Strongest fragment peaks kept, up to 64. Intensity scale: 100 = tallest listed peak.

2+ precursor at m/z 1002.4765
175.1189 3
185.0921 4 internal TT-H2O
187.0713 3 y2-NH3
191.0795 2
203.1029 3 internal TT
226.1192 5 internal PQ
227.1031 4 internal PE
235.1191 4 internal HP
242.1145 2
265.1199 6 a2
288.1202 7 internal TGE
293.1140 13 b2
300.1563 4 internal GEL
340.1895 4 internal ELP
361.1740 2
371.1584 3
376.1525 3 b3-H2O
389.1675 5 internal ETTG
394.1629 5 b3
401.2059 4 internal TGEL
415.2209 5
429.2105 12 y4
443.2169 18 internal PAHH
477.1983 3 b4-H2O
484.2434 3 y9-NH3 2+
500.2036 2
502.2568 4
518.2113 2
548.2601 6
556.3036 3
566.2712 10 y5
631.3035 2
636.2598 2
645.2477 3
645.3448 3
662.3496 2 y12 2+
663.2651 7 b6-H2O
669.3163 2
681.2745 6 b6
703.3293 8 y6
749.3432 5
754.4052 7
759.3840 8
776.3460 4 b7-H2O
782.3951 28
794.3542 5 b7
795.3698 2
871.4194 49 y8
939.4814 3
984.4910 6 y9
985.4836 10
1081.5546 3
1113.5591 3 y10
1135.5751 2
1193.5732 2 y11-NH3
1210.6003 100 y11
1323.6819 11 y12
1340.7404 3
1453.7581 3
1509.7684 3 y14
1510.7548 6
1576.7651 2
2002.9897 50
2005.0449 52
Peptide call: YETTGELPEIPAHHPQQG
Conf.: very high
Other contenders: none found
Formula: C88H130N24O30
Intensity explained: 58%
Bonds covered: 11 of 17
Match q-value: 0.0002
From protein: Ribose-5-phosphate isomerase B (rpiB2, A0ABY3Z6P0)
Protein positions: 145-162
Taxon: Streptomyces rimosus
Measured neutral mass: 2002.938 Da

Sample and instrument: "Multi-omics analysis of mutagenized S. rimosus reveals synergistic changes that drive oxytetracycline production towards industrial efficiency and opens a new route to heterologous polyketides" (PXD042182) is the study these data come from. The sample derives from Streptomyces rimosus subsp. rimosus. Conditions of this sample: material: cells. Enzymatic digestion was performed using trypsin. Analysis was carried out on Q Exactive HF. Fragment m/z values are singly charged equivalents where a charge could be assigned, and as recorded otherwise.